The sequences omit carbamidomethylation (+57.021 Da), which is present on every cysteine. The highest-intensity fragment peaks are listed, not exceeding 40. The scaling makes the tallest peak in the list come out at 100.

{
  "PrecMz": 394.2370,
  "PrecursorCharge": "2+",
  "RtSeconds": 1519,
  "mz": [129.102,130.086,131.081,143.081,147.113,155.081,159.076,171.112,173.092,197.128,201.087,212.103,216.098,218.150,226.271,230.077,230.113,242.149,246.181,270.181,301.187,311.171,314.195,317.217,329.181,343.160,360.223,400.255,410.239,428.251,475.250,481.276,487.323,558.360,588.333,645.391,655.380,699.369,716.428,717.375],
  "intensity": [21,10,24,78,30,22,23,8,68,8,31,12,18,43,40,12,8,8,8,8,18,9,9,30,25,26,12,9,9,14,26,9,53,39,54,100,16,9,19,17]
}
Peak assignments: y1 (147.113); y2 (218.150); y3 (317.217); y5 (487.323); y6 (558.360); y7 (645.391); y8 (716.428); b2 (143.081); b3 (230.113); y1-H2O (129.102); y1-NH3 (130.086); y7-H2O^2 (314.195); b3-H2O (212.103); internal AS-CO (131.081); internal AS (159.076); internal GL (171.112); internal SAG (216.098); internal AGL (242.149); internal GLV (270.181); internal SAGL (329.181)
Call: AASAGLVAK - 99%
Calculated monoisotopic mass: 786.4600 Da
Precursor error: -0.6 ppm
Cleavages seen: 7 of 8
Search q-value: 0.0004
Protein: Uncharacterized protein (CHLRE_09g415550v5, A8J4Z4)
Protein positions: 194-202
Protein's organism: Chlamydomonas reinhardtii
Precursor neutral mass: 786.459 Da

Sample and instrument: The study's record names Synechocystis sp. PCC 6803 and Chlamydomonas reinhardtii. Experimental condition: extract: co-immunoprecipitation eluate, in-gel trypsin digest. Proteins were proteolysed with trypsin. Fragmentation technique: HCD.